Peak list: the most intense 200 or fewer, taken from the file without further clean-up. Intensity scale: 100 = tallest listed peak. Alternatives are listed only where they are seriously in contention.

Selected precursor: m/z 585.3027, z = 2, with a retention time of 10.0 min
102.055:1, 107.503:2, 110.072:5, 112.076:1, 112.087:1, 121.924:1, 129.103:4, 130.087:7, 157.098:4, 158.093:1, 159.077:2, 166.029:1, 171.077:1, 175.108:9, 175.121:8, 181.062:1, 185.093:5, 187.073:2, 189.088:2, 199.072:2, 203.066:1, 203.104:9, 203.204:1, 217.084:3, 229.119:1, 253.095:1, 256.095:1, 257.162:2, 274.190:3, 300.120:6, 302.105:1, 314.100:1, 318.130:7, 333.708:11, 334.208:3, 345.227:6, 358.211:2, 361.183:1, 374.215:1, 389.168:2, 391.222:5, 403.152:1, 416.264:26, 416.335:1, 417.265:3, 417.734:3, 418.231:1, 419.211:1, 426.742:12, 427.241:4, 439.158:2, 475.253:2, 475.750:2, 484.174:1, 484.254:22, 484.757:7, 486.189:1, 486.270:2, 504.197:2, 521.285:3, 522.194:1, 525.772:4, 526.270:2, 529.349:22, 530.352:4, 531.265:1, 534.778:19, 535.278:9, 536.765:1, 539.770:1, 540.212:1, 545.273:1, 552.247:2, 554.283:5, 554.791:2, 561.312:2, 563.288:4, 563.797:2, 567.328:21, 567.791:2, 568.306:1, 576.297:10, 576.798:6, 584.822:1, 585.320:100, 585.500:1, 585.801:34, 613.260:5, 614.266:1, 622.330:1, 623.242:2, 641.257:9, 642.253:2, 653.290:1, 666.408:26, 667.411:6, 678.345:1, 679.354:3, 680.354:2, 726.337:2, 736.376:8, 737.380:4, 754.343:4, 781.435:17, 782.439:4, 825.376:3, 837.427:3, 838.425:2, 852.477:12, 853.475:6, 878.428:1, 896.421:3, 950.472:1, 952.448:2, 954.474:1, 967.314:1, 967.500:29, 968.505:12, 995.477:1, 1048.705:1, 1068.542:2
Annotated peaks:
| m/z | ion |
|---|---|
| 175.121 | y1 |
| 274.190 | y2 |
| 345.227 | y3 |
| 416.264 | y4 |
| 529.349 | y5 |
| 666.408 | y6 |
| 333.708 | y6^2 |
| 781.435 | y7 |
| 391.222 | y7^2 |
| 852.477 | y8 |
| 426.742 | y8^2 |
| 967.500 | y9 |
| 484.254 | y9^2 |
| 1068.542 | y10 |
| 534.778 | y10^2 |
| 203.104 | b2 |
| 318.130 | b3 |
| 389.168 | b4 |
| 504.197 | b5 |
| 641.257 | b6 |
| 754.343 | b7 |
| 825.376 | b8 |
| 896.421 | b9 |
| 995.477 | b10 |
| 158.093 | y1-NH3 |
| 257.162 | y2-NH3 |
| 417.734 | y8-H2O^2 |
| 950.472 | y9-NH3 |
| 475.253 | y9-H2O^2 |
| 525.772 | y10-H2O^2 |
| 185.093 | b2-H2O |
| 300.120 | b3-H2O |
| 486.189 | b5-H2O |
| 623.242 | b6-H2O |
| 175.108 | a2 |
| 613.260 | a6 |
| 576.297 | p-H2O^2 |
| 159.077 | int DA-CO |
| 187.073 | int DA |
| 189.088 | int TD-CO |
| 199.072 | int TD-H2O |
| 217.084 | int TD |
| 253.095 | int DH |
| 439.158 | int DADH |
| 110.072 | immonium H |
| 112.087 | immonium R-NH3 |
| 334.208 | y6^2+i |
| 417.265 | y4+i |
| 427.241 | y8^2+i |
| 475.750 | y9-H2O^2+i |
| 484.757 | y9^2+i |
| 526.270 | y10-H2O^2+i |
| 530.352 | y5+i |
| 535.278 | y10^2+i |
| 576.798 | p-H2O^2+i |
| 614.266 | a6+i |
| 667.411 | y6+i |
| 782.439 | y7+i |
| 853.475 | y8+i |
| 968.505 | y9+i |
First choice: TTDADHIAAVR
Certainty: almost certain
Modified residues: none
Monoisotopic mass: 1168.5836 Da
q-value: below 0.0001
Precursor neutral mass: 1168.591 Da
Order taken from the database: none

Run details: Sample details: material: cells; genotype: wild type; treatment: electron donor: ethanol; dose: 20 mM; medium: sulfate basal medium with cobalt and vitamin B12; time: mid-exponential phase. The digesting enzyme was trypsin. Data were collected with HCD fragmentation on Orbitrap Exploris 480.